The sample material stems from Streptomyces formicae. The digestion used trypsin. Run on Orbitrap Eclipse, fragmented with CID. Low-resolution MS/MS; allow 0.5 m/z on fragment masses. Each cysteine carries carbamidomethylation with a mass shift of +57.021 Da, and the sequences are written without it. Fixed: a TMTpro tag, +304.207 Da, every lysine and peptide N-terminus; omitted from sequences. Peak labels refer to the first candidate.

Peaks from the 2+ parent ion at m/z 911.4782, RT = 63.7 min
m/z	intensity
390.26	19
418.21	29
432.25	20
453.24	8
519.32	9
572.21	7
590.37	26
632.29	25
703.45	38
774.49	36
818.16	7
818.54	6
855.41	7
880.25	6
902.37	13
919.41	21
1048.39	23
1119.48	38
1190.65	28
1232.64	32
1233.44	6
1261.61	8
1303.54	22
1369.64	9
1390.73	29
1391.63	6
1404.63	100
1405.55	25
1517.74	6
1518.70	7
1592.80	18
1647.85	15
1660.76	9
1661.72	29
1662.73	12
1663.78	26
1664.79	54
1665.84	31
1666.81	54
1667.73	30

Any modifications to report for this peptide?
No, none.

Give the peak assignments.
a(1) 390.26, b(1) 418.21, y(4) 432.25, b(2) 519.32, b(3) 590.37, y(6) 632.29, b(4) 703.45, b(5) 774.49, y(8) 818.54, y(9) 919.41, y(10) 1048.39, y(11) 1119.48, b(9) 1190.65, y(12) 1232.64, b(10) 1261.61, y(13) 1303.54, b(11) 1390.73, b(11) isotope 1391.63, y(14) 1404.63, y(14) isotope 1405.55, b(13) 1518.70, b(14) 1647.85

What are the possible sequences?
ITALAETGEAEGAER, 99%